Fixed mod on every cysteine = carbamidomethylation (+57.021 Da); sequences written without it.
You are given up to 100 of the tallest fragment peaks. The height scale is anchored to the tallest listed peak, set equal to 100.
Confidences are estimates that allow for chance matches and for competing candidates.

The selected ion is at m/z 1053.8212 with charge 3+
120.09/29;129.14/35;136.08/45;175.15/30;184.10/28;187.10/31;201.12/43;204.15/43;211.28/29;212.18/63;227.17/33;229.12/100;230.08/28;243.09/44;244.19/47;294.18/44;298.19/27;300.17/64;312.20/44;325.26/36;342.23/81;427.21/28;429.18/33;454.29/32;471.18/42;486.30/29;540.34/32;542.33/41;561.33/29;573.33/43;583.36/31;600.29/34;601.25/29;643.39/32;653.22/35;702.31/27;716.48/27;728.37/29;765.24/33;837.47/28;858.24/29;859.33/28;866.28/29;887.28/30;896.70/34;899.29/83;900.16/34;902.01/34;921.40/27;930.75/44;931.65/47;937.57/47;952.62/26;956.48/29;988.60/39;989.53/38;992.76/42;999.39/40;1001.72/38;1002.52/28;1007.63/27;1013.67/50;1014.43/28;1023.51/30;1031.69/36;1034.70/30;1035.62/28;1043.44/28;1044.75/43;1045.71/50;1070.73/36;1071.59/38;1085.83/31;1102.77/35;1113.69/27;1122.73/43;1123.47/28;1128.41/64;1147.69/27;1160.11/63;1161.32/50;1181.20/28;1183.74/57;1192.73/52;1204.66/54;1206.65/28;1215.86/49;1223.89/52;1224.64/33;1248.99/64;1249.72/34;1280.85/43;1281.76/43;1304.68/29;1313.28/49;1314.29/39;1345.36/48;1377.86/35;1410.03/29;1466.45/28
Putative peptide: NNLEELQDDLDFLRDQYTTTEVNM[Oxidation]AR - secure, 99%
Formula: C132H207N37O51S
Theoretical neutral mass: 3158.4462 Da
Error: -1.4 ppm
Bonds covered: 10 of 25
Species: Exaiptasia diaphana
Peaks accounted for:
| m/z | ion |
|---|---|
| 120.09 | F immonium |
| 136.08 | Y immonium |
| 175.15 | y1 |
| 201.12 | a2 |
| 229.12 | b2 |
| 342.23 | b3 |
| 471.18 | b4 |
| 600.29 | b5 |
| 937.57 | y8 |
| 956.48 | b8 |
| 988.60 | y16(2+) |
| 1043.44 | a9 |
| 1071.59 | b9 |
| 1102.77 | y18(2+) |
| 1160.11 | y19(2+) |
| 1280.85 | y21(2+) |
| 1345.36 | y22(2+) |
| 1410.03 | y23(2+) |
| 1466.45 | y24(2+) |

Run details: Sample species: Exaiptasia diaphana. Sample details: material: host tissue fraction (symbionts removed). The protease here was trypsin. Instrument and fragmentation method: Orbitrap Fusion Lumos, HCD. Fragment tolerance: 0.5 m/z.